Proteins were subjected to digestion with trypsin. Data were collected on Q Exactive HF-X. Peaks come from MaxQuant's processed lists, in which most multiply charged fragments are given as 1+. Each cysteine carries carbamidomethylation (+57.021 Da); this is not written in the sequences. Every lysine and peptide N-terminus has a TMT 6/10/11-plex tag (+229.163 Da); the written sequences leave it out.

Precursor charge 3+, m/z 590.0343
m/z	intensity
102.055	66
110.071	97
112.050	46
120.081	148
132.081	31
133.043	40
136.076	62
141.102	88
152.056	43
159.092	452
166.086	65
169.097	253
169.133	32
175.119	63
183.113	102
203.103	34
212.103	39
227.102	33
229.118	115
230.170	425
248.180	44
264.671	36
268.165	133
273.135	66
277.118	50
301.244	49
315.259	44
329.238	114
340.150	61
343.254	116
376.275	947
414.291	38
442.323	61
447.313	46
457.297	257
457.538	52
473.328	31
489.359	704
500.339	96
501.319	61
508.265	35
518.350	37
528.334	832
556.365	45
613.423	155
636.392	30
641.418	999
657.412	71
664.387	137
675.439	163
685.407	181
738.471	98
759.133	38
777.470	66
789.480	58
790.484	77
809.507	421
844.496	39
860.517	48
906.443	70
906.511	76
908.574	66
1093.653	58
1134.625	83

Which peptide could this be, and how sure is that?
VQAIPAVANWIK
ID confidence: 0.99

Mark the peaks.
b4 (641.418), y1 (376.275), b3 (528.334), y2 (489.359), imm W (159.092), intact tag (230.170), b6 (809.507), b2 (457.297), PA internal (169.097), y3 (675.439), a4 (613.423), PAV internal (268.165), b1 (329.238), b5 (738.471), a3 (500.339), PA-CO internal (141.102), b7 (908.574), y4 (789.480), b9 (1093.653), a1 (301.244), y5 (860.517)

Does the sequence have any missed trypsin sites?
Missed cleavages: none.

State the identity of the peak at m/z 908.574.
Ion b7 is the peak at m/z 908.574: the first 7 residues (VQAIPAV), charge 1+.

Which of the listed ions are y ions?
y1, y2, y3, y4 and y5.

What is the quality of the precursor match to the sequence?
Using the theoretical m/z of 590.0344, one obtains an error of -0.1 ppm.